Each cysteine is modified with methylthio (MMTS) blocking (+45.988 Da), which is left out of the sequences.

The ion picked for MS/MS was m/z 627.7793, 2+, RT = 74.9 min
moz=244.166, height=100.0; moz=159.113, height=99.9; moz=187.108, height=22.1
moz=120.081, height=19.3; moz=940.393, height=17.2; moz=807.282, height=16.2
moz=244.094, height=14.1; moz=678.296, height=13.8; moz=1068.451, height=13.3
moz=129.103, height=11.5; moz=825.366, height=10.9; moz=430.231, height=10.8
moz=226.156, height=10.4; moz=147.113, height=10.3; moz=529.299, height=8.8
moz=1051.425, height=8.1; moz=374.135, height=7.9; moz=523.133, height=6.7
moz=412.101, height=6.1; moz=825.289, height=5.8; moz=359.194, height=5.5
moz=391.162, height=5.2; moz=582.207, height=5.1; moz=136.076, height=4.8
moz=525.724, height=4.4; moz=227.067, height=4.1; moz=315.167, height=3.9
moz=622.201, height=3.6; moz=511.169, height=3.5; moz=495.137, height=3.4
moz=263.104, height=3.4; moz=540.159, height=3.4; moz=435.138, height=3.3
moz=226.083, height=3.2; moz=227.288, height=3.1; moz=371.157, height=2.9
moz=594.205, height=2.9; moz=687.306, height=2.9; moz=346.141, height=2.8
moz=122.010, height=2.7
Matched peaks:
- y1 +K, 147.113
- y2 +P, 244.166
- y3 +D, 359.194
- y4 +A, 430.231
- y5 +V, 529.299
- y6 +C, 678.296
- y7 +F, 825.366
- y8 +D, 940.393
- y9 +Q, 1068.451
- b2 +SV, 187.108
- b3 +Q, 315.167
- y1-H2O, 129.103
- y2-H2O, 226.156
- y9-NH3, 1051.425
- y9-H2O 2+, 525.724
- a2, 159.113
- internal QD, 244.094
- internal DF, 263.104
- internal QDF, 391.162
- internal DFC, 412.101
- internal CVAD, 435.138
- internal DFCV, 511.169
- internal QDFC, 540.159
- immonium F, 120.081
Peptide: SVQDFCVADPK
Reliability: 0.99
Modifications: only the fixed ones; Elemental formula: C53H83N13O18S2; Intensity explained: 84%; Neutral mass: 1253.544 Da; Specificity: one end was not made by the enzyme; Order not fixed by the main ion series: S1-V2

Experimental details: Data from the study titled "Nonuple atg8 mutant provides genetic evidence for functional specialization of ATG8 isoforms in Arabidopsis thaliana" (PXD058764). Species: Arabidopsis thaliana. The sample: strain: Col-0; material: seedlings, 7-day-old; extract: streptavidin pull-down of biotinylated proteins, on-bead trypsin digest. Peptides were produced with trypsin as the protease. Measured on Orbitrap Exploris 480 (HCD).